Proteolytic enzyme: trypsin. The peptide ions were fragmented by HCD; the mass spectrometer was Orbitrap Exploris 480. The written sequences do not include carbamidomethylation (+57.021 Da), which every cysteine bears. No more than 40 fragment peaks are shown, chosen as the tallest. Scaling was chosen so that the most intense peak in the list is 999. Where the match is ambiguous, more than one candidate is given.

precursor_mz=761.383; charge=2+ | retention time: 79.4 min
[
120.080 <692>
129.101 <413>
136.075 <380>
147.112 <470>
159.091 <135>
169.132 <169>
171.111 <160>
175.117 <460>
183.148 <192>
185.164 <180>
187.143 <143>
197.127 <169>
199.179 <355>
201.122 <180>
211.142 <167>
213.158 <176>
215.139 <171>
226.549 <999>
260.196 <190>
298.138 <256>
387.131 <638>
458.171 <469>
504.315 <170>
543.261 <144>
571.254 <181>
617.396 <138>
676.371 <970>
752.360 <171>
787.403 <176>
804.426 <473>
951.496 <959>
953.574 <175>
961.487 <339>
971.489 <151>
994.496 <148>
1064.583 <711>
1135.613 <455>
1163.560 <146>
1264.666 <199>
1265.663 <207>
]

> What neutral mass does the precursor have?
Neutral mass: 1520.751 Da; formula: (m/z − 1.00728) × 2.

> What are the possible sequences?
CPEALFQPSFLGR
Probability correct: 99%

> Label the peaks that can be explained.
  120.08 imm(F)
  171.11 internal-LG
  175.12 y1
  298.14 internal-PEA
  387.13 b3
  458.17 b4
  571.25 b5
  676.37 y6
  752.36 prec-H2O 2+
  787.40 y7-NH3
  804.43 y7
  951.50 y8
  1064.58 y9
  1135.61 y10
  1264.67 y11
  1265.66 y11 13C

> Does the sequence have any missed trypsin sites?
Missed cleavages: none.